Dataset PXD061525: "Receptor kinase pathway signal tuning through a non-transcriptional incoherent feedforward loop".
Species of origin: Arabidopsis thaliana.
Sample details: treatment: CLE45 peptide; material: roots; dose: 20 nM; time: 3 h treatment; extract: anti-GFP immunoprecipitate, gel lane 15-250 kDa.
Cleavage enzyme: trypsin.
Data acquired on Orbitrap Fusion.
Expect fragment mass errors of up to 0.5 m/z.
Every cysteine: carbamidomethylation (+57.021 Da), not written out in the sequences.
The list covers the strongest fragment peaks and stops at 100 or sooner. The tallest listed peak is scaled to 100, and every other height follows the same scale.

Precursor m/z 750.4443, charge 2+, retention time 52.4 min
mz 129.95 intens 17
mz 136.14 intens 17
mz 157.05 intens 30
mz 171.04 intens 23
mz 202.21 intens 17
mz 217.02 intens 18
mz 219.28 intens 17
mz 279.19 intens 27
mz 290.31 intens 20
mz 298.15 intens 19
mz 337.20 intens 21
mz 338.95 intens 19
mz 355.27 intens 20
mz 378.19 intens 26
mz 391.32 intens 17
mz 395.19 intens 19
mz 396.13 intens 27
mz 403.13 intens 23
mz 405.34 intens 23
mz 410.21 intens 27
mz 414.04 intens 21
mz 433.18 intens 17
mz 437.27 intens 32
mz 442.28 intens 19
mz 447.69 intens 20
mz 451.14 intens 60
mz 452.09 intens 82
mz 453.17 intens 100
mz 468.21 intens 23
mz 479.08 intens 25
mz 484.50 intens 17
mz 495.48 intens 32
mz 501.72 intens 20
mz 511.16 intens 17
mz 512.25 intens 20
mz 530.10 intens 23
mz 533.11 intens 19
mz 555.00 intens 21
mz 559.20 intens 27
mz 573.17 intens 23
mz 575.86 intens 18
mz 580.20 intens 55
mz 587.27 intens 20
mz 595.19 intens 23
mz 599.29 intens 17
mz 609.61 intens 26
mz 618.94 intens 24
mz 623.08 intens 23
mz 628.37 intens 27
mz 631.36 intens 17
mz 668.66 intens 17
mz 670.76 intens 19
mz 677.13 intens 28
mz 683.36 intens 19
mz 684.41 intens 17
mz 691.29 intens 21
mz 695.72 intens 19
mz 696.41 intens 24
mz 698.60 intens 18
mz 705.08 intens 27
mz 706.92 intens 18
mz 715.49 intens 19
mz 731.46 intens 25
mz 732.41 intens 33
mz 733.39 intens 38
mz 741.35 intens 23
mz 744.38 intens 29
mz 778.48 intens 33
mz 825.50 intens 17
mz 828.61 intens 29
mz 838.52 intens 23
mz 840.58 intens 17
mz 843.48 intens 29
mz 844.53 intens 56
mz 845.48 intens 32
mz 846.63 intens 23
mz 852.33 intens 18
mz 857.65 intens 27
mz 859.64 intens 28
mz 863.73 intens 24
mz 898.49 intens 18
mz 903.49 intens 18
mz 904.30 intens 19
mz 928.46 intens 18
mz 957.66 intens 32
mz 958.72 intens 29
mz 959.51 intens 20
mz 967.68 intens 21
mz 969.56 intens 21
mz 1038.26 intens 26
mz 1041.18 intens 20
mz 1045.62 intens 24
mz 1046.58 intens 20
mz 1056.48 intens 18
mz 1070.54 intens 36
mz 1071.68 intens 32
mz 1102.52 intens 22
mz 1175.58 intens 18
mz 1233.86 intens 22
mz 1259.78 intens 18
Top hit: LGASTLLLTLNLDR - strong
PTMs: none; Formula: C66H118N18O21; Matched intensity: 11%; Bond coverage: 7 of 13; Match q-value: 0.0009; Neutral mass: 1498.874 Da; Residues the ladder does not order: L1-G2, A3-T5, T9-N11, D13-R14
Ion assignments: y1-H2O 157.05; b2 171.04; y2 290.31; y3 403.13; y6 731.46; y7 844.53; y7 isotope 845.48; y8 957.66; y9 1070.54